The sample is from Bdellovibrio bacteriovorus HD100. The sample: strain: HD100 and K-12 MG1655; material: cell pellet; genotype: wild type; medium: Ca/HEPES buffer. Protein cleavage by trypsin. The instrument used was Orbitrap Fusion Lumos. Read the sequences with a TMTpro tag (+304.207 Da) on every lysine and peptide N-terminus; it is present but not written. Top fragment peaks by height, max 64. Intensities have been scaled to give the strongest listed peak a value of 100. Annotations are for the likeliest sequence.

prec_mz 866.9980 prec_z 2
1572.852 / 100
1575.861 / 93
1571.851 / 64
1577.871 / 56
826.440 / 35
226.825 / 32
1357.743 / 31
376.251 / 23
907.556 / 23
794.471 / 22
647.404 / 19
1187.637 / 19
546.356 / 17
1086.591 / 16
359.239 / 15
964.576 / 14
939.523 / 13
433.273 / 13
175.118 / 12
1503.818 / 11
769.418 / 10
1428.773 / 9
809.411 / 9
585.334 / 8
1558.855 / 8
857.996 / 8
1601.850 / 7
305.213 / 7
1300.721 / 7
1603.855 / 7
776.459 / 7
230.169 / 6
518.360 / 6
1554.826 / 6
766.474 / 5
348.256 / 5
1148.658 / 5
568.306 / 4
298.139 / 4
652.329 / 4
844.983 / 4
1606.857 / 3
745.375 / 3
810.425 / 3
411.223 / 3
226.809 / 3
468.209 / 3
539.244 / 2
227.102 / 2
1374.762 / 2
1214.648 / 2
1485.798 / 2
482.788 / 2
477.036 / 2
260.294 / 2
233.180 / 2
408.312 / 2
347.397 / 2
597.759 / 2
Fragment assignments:
mz,ion
175.118,y1+ +R
359.239,y3+ +AI
585.334,y5+ +PE
769.418,y7+ +PS
826.440,y8+ +G
939.523,y9+ +I
1086.591,y10+ +F
1187.637,y11+ +T
1300.721,y12+ +L
1357.743,y13+ +G
376.251,b1+ +A
433.273,b2+ +G
546.356,b3+ +L
647.404,b4+ +T
794.471,b5+ +F
907.556,b6+ +I
964.576,b7+ +G
1148.658,b9+ +PS
1374.762,b11+ +PE
568.306,y5-NH3+
809.411,y8-NH3+
776.459,b5-H2O+
348.256,a1+
518.360,a3+
766.474,a5+
857.996,p-H2O++
227.102,internal PE
298.139,internal PEA
411.223,internal PEAI
305.213,cleaved tag
Call: AGLTFIGPSPEAIR, 99%
Molecular formula: C73[13C]7H130N18[15N]2O22 | Error: -1.7 ppm | Backbone bonds with an ion: 10 of 13 | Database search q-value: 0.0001 | Residues the ladder does not order: P8-S9, P10-E11, A12-I13